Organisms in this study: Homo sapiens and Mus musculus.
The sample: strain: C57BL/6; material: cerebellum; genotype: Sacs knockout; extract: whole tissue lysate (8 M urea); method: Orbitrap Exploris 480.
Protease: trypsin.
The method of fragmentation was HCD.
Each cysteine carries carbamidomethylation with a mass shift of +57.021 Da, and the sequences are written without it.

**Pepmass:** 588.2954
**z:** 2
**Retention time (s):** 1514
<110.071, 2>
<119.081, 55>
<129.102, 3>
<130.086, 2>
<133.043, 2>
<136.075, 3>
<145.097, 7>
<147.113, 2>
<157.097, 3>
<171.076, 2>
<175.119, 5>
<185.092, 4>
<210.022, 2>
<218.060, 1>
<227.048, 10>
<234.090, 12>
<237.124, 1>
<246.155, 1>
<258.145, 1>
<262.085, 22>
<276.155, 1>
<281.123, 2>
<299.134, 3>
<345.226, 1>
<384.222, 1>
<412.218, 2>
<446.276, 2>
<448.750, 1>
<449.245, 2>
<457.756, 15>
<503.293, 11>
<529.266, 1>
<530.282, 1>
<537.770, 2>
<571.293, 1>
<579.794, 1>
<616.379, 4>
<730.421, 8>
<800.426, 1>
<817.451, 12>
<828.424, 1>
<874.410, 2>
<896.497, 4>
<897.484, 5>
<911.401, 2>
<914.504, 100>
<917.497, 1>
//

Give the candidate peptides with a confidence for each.
TCPSNLGTGLR
P(correct): 99%
Close rivals: n/a

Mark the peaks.
133.043 immonium C(cam); 157.097 internal-PS-CO; 175.119 y1; 185.092 internal-PS; 234.090 a2; 262.085 b2; 281.123 internal-PSN-H2O; 299.134 internal-PSN; 345.226 y3; 412.218 internal-PSNL; 446.276 y4; 448.750 y9-H2O++; 449.245 y9-NH3++; 457.756 y9++; 503.293 y5; 537.770 y10++; 616.379 y6; 730.421 y7; 800.426 y8-NH3; 817.451 y8; 896.497 y9-H2O; 897.484 y9-NH3; 914.504 y9

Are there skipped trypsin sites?
Missed sites: 0.

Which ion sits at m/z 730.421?
The signal at m/z 730.421 is annotated y7: the last 7 residues (NLGTGLR), charge 1+.

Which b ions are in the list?
b2.